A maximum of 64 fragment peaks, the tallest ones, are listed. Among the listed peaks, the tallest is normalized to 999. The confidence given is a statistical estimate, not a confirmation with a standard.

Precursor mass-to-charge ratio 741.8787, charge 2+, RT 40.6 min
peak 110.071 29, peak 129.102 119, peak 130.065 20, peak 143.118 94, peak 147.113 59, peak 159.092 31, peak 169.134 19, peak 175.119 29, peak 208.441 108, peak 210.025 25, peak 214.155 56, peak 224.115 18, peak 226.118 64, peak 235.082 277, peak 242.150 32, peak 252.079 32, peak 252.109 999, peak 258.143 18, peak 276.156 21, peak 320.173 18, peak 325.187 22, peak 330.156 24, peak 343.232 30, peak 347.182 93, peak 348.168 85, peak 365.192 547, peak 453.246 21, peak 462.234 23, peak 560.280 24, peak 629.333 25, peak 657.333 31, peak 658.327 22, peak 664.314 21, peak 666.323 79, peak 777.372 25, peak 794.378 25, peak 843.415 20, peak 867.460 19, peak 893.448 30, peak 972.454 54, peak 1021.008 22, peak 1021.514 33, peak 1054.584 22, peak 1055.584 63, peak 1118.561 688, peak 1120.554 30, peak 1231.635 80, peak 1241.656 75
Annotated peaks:
y1	147.113
y2	276.156
y3	462.234
y5	666.323
y6	794.378
y7	893.448
y9	1118.561
y10	1231.635
b2	252.109
b3	365.192
b9	1021.514
y1-H2O	129.102
y2-H2O	258.143
b2-NH3	235.082
b3-H2O	347.182
b3-NH3	348.168
a2	224.115
int. PQ	226.118
int. PQV	325.187
int. PQVQ	453.246
int. PQVQGF	657.333
Imm-H	110.071
Imm-W	159.092
Assignment: NHIPQVQGFWEK (confident, 99%)
Monoisotopic mass: 1481.7415 Da
Mass error: +0.9 ppm
Matched intensity: 79%
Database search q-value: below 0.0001
Species: Amycolatopsis mediterranei
Stretches of unproven order: N1-H2, P4-Q5, G8-F9

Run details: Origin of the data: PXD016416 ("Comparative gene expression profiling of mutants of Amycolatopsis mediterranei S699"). Sample species: Amycolatopsis mediterranei S699. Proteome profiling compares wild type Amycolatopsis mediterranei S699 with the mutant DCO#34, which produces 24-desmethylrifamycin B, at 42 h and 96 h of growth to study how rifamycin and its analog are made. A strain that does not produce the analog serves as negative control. Experimental condition: material: cells. Peptides were generated by digestion with trypsin. Instrument = Q Exactive.